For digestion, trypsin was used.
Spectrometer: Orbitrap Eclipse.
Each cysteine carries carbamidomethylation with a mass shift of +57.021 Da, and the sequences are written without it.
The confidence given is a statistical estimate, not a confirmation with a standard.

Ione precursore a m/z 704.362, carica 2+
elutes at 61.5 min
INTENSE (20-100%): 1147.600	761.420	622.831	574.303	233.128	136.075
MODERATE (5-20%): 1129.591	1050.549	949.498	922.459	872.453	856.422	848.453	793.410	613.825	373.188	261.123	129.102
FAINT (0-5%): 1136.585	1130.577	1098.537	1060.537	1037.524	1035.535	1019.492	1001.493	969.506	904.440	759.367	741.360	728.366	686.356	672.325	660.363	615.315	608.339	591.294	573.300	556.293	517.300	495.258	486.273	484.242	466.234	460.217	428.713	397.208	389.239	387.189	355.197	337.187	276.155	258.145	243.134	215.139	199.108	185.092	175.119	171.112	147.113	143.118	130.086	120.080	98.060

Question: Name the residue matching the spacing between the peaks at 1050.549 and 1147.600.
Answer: The peaks are 97.051 apart, matching proline (P) with residue mass 97.053.

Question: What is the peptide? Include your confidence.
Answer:
- YPPTTSPFQIEK (near certain, 99%)

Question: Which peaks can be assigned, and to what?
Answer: immonium F (120.080) | y1-H2O (129.102) | y1-NH3 (130.086) | immonium Y (136.075) | y1 (147.113) | PT-CO internal (171.112) | SP internal (185.092) | PT internal (199.108) | IE-CO internal (215.139) | a2 (233.128) | IE internal (243.134) | y2-H2O (258.145) | b2 (261.123) | y2 (276.155) | PFQ internal (373.188) | PTTS internal (387.189) | y3 (389.239) | PPTT internal (397.208) | SPFQ internal (460.217) | PPTTS internal (484.242) | PFQI internal (486.273) | y4 (517.300) | y10^2 (574.303) | y11-H2O^2 (613.825) | PFQIE internal (615.315) | y11^2 (622.831) | y6 (761.420) | y7 (848.453) | y8 (949.498) | b9 (1019.492) | y9 (1050.549) | y10-H2O (1129.591) | y10-NH3 (1130.577) | y10 (1147.600)

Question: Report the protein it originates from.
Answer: Phospholipid hydroperoxide glutathione peroxidase, chloroplastic (O24296, Pisum sativum), residues 217 to 228.

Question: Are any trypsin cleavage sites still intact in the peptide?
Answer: No site was missed.